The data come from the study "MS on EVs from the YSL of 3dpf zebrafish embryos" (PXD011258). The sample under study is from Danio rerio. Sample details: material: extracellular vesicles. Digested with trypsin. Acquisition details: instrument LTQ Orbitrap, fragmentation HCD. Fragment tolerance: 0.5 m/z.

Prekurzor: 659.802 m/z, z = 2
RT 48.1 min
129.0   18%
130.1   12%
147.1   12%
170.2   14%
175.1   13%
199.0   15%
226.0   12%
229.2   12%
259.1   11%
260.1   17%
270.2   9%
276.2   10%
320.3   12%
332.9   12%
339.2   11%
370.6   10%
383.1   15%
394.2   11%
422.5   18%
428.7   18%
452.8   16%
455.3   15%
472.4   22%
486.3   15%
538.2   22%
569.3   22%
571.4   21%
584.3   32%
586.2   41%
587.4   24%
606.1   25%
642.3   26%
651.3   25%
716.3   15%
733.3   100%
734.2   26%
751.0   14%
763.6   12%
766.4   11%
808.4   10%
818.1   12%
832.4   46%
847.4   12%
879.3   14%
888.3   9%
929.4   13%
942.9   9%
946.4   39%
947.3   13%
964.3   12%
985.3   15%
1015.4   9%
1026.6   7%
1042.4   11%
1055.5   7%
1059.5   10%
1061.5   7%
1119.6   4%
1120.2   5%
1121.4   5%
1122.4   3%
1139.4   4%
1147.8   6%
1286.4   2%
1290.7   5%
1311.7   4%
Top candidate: GDSLNVFNC[Carbamidomethyl]HR
Reliability: confident
Modified residues: carbamidomethylation on C9
Calculated mass: 1317.5884 Da
Intensity explained: 35%
Bonds covered: 7 of 10
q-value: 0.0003
Protein: Receptor for retinol uptake stra6 (stra6, F1RAX4)
Species: Danio rerio
Measured neutral mass: 1317.589 Da
Order not shown by the fragments: G1-S3, C9-H10
Ions assigned:
175.1 → y1
260.1 → b3
569.3 → b6-NH3 or y4-NH3
586.2 → y4
716.3 → b7-NH3 or y5-NH3
733.3 → y5
734.2 → y5+i
832.4 → y6
847.4 → b8
929.4 → y7-NH3
946.4 → y7
947.3 → y7+i
1059.5 → y8